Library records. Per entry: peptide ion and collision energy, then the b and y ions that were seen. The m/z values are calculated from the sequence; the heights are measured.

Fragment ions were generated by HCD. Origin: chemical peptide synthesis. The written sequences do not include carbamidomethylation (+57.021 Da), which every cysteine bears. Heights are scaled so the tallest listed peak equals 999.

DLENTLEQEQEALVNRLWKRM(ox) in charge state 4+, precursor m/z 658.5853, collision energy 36
166.05 280 y1
229.12 999 b2
322.15 20 y2
358.16 200 b3
434.92 20 y10+++
472.20 30 b4
510.28 120 y7++
520.62 20 y12+++
559.82 290 y8++
573.25 180 b5
606.32 50 y14+++
616.36 330 y9++
649.34 50 y15+++
651.88 669 y10++
686.34 40 b6
687.03 30 y16+++
716.40 569 y11++
780.43 539 y12++
815.38 40 b7
844.95 350 y13++
908.98 390 y14++
973.50 430 y15++
1030.04 140 y16++
1080.57 40 y17++

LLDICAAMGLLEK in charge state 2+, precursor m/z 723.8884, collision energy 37
147.11 120 y1
227.18 500 b2
276.16 160 y2
342.20 999 b3
389.24 280 y3
455.29 20 b4
496.75 10 y9++
502.32 120 y4
559.34 400 y5
615.32 30 b5
686.35 20 b6
690.39 270 y6
761.42 320 y7
832.46 280 y8
945.45 10 b9
992.49 410 y9
1105.57 90 y10
1220.60 170 y11
1333.69 20 y12

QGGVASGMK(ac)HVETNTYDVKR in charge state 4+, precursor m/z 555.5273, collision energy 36
175.12 370 y1
186.09 50 b2
201.64 60 y3++
243.11 60 b3
303.21 200 y2
340.69 70 y5++
391.21 160 y6++
402.28 420 y3
498.76 40 y8++
517.31 999 y4
563.28 50 y9++
602.96 70 y15+++
612.81 50 y10++
680.37 639 y5
681.34 350 y11++
682.33 150 b19+++
766.40 120 y12++
781.42 340 y6
860.43 110 y14++
895.46 190 y7
903.94 180 y15++
939.46 120 y16++
996.51 220 y8
1125.55 170 y9
1224.62 190 y10
1361.68 50 y11

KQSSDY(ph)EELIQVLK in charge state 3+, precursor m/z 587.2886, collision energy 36
147.11 599 y1
244.17 40 y4++
257.16 110 b2
260.20 509 y2
300.71 40 y5++
344.19 110 b3
359.27 400 y3
395.14 40 b6++
487.32 619 y4
546.25 589 b5
580.73 40 b9++
600.41 999 y5
713.49 559 y6
789.28 480 b6
842.53 230 y7
918.32 480 b7
1047.37 689 b8
1160.45 270 b9
1273.53 40 b10

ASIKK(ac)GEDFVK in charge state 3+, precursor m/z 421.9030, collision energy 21
147.11 40 y1
159.08 140 b2
246.18 10 y2
378.72 10 b7++
393.25 40 y3
432.73 20 y7++
436.23 10 b8++
496.77 280 y8++
508.28 60 y4
553.32 939 y9++
596.83 999 y10++
637.32 20 y5
694.34 70 y6
864.45 70 y7
992.54 20 y8
1018.52 10 b9

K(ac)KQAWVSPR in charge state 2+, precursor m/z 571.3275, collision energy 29
175.12 40 y1
272.17 100 y2
299.21 480 b2
359.20 270 y3
427.27 200 b3
458.27 180 y4
486.27 200 y8++
498.30 70 b4
644.35 280 y5
684.38 50 b5
715.39 470 y6
783.45 90 b6
843.45 999 y7
870.48 40 b7
971.54 90 y8

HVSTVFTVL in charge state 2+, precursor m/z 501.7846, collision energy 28
132.10 369 y1
231.17 478 y2
237.13 261 b2
324.17 43 b3
332.22 22 y3
336.18 109 b6++
386.70 348 b7++
425.21 130 b4
524.28 912 b5
671.35 717 b6
772.40 999 b7
871.47 174 b8

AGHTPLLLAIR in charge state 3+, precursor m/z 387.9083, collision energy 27
175.12 160 y1
232.62 30 b5++
236.67 70 y4++
266.12 50 b3
288.20 180 y2
289.16 30 b6++
293.21 10 y5++
345.70 20 b7++
359.24 869 y3
367.17 220 b4
464.23 40 b5
472.32 999 y4
577.31 380 b6
585.41 280 y5
690.39 170 b7

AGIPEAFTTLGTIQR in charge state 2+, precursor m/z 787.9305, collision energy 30
175.12 60 y1
242.15 50 b3
303.18 40 y2
339.20 10 b4
416.26 40 y3
468.25 20 b5
517.31 50 y4
539.28 40 b6
574.33 350 y5
667.36 999 y12++
686.35 20 b7
687.41 170 y6
723.90 30 y13++
787.40 200 b8
788.46 440 y7
889.51 480 y8
1036.58 380 y9
1107.62 380 y10
1236.66 130 y11
1333.71 320 y12

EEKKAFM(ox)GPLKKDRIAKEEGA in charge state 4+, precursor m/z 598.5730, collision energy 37
147.08 913 y2
258.14 69 b4++
259.09 224 b2
276.12 52 y3
405.16 52 y4
437.24 293 y8++
485.62 276 y13+++
494.76 86 y9++
504.62 293 y14+++
533.26 224 y5
553.63 138 y15+++
558.80 327 y10++
586.32 121 b5
602.66 190 y16+++
604.29 86 y6
620.35 276 b16+++
622.85 517 y11++
626.34 379 y17+++
663.04 138 b17+++
669.03 448 y18+++
679.39 517 y12++
706.06 121 b18+++
711.73 190 y19+++
717.38 86 y7
727.92 517 y13++
756.43 999 y14++
829.95 155 y15++
873.48 138 y8
894.50 69 b15++
903.48 121 y16++
930.01 121 b16++
939.00 138 y17++
988.51 121 y9
1116.60 241 y10
1244.70 69 y11